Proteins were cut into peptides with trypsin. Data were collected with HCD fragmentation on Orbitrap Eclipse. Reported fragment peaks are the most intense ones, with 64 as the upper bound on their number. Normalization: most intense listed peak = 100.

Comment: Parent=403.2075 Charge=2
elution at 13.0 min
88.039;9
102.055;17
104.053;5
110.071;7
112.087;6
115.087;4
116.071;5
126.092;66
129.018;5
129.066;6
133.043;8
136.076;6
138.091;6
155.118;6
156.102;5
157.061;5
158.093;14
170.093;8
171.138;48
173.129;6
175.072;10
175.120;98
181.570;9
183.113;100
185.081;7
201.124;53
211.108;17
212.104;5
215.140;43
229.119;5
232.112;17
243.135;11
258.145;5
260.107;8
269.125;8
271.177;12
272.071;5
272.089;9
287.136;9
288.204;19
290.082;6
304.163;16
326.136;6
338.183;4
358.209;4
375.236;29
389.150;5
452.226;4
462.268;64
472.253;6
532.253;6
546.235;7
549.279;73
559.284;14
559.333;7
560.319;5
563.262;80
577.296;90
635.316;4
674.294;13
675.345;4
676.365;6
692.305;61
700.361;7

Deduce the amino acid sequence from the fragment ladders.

Precursor m/z = 403.2075, charge = 2+, neutral mass = 804.400 Da.

y ions: C-terminus first, starting mass water plus a proton (19.018):
y1 175.120: +156.102 = R
y2 288.204: +113.084 = L/I
y3 375.236: +87.032 = S
y4 462.268: +87.032 = S
y5 577.296: +115.028 = D
y6 676.365: +99.069 = V
Remainder from the last y ion to MH+: 129.04 = E

Calculated mass 804.398 Da; matched peptide EVDSSIR. The masses do not tell L from I, so that choice is not read from the ladders.

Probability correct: 0.99
Fragment assignments: 88.039 -> immonium D; 102.055 -> a1; 112.087 -> immonium R-NH3; 158.093 -> y1-NH3; 175.120 -> y1; 201.124 -> a2; 211.108 -> b2-H2O; 229.119 -> b2; 271.177 -> y2-NH3; 288.204 -> y2; 326.136 -> b3-H2O; 358.209 -> y3-NH3; 375.236 -> y3; 462.268 -> y4; 559.284 -> y5-H2O; 577.296 -> y5; 676.365 -> y6